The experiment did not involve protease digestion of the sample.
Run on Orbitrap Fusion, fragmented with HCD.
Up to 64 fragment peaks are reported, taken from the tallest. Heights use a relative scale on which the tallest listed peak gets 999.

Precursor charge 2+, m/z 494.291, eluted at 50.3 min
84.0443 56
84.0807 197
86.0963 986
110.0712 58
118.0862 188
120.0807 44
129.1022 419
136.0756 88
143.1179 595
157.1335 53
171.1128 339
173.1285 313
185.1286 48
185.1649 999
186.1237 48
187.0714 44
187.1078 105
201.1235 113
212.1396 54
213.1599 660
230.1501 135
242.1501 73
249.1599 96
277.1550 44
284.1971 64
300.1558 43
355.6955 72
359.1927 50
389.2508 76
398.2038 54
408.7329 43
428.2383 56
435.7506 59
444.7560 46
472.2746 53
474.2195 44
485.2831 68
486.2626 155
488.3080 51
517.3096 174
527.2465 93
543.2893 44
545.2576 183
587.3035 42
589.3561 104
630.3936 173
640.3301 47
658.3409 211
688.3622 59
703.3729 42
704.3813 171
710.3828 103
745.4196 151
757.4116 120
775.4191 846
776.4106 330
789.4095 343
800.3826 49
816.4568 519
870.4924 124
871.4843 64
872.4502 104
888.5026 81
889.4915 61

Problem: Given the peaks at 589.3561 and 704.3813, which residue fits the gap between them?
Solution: The interval measures 115.0252 and matches aspartate (D), residue mass 115.0269.

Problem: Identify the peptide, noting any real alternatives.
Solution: VLADTKELV - 99%

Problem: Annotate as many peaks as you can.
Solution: {"a2": 185.1649, "imm L/I": 86.0963, "y7": 775.4191, "b2": 213.1599, "imm K-NH3": 84.0807, "y1": 118.0862, "y6": 704.3813, "int TK": 230.1501, "b8": 870.4924, "b7": 757.4116, "y5": 589.3561, "y8": 888.5026, "p-H2O^2+": 485.2831, "y8-NH3": 871.4843, "b3": 284.1971, "b8^2+": 435.7506, "imm E-H2O": 84.0443, "int TK-H2O": 212.1396, "int LA-CO": 157.1335, "int TKEL": 472.2746, "y4": 488.3080, "int LA": 185.1286, "y8^2+": 444.7560, "int AD": 187.0714, "int DTKE": 474.2195, "int LAD": 300.1558}
Further peaks fit a co-eluting peptide: SLTGRLDEV/2 at m/z 495.27, with b2 201.1235, b4 359.1927, y6 688.3622, y7 789.4095, b8 872.4502